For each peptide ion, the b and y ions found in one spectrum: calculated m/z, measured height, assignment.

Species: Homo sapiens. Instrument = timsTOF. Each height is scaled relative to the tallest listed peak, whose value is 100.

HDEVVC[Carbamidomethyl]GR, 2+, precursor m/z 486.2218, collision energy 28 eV
(382.136,100) b3 / (481.204,42) b4 / (491.239,72) y4 / (590.308,65) y5 / (719.350,72) y6 / (834.377,70) y7

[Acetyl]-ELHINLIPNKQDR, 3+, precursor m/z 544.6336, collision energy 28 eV
(290.146,22) y2 / (325.169,38) b5 2+ / (330.675,50) y5 2+ / (379.201,100) y6 2+ / (418.204,24) y3 / (422.203,24) b3 / (435.743,42) y7 2+ / (486.779,22) b8 2+ /
(546.299,13) y4 / (549.307,33) y9 2+ / (605.849,26) y10 2+ / (649.330,11) b5 / (660.342,28) y5 / (674.378,48) y11 2+ / (757.395,34) y6 / (762.414,56) b6 /
(870.479,32) y7 / (875.499,22) b7 / (983.563,21) y8

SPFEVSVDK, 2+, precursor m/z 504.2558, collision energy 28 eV
(262.140,23) y2 / (332.160,23) b3 / (361.208,21) y3 / (448.240,16) y4 / (461.203,17) b4 / (547.309,86) y5 / (560.271,12) b5 / (676.351,42) y6 /
(823.420,100) y7 / (861.399,25) b8 / (920.472,7) y8